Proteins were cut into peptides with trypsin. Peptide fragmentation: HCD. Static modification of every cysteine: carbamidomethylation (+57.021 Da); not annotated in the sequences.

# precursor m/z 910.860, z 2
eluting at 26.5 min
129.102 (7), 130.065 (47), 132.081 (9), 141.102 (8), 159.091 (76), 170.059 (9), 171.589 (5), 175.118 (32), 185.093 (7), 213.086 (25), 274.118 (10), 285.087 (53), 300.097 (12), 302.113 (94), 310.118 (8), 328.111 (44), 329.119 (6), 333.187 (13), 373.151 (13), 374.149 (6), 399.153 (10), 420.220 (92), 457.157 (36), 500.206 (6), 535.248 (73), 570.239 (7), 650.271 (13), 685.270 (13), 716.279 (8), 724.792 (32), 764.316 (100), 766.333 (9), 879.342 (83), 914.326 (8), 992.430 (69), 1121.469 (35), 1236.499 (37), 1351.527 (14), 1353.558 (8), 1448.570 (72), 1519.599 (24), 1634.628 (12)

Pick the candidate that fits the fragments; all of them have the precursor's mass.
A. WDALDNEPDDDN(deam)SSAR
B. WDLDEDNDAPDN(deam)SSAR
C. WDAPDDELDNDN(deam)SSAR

C.

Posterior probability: 99%
Assigned peaks: imm(W) (159.091), y1 (175.118), int(PD-CO) (185.093), int(PD) (213.086), a2 (274.118), b2 (302.113), int(PDD) (328.111), y3 (333.187), b3 (373.151), int(DAPD) (399.153), y4 (420.220), int(PDDE) (457.157), y5 (535.248), int(PDDEL) (570.239), y6 (650.271), int(PDDELD) (685.270), y13-NH3^2 (716.279), y13^2 (724.792), y7 (764.316), y8 (879.342), y9 (992.430), y10 (1121.469), y11 (1236.499), y12 (1351.527), y13 (1448.570), y14 (1519.599), y15 (1634.628)